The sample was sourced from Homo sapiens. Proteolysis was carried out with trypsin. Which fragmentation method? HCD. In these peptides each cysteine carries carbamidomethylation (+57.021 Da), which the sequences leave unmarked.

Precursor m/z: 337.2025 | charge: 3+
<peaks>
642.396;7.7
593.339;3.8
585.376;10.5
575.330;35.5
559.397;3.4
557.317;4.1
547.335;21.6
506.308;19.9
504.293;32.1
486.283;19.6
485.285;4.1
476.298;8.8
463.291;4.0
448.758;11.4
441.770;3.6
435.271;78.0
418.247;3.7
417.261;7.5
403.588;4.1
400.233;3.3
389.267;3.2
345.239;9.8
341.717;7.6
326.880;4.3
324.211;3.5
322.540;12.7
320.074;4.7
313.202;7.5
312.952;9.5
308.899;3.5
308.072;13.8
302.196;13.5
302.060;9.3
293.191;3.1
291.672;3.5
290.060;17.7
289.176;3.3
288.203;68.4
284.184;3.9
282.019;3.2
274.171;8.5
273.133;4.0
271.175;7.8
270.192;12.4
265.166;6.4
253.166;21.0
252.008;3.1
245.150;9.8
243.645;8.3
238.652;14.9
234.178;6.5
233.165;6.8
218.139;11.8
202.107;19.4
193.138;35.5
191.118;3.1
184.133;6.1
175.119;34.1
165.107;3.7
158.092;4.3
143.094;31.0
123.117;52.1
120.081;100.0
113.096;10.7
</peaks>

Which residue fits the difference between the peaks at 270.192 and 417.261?
Between the peaks lies a gap of 147.069, matching phenylalanine (F), for which the residue mass is 147.068.

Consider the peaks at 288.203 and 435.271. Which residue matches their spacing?
For a gap of 147.068, the match is phenylalanine (F), with residue mass 147.068.

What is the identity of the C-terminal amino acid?
Arginine (R)

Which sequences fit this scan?
LRFSAFLR [99%]

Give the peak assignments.
ion	m/z
y1 +R	175.119
y2 +L	288.203
y3 +F	435.271
y3++	218.139
y4 +A	506.308
y5 +S	593.339
y7++ +RF	448.758
b2 +LR	270.192
b3 +F	417.261
b4 +S	504.293
b5 +A	575.330
b7++ +FL	418.247
y1-NH3	158.092
y2-NH3	271.175
b2-NH3	253.166
b3-NH3	400.233
b4-H2O	486.283
b4-H2O++	243.645
b5-H2O	557.317
a3	389.267
a4	476.298
a5	547.335
F immonium	120.081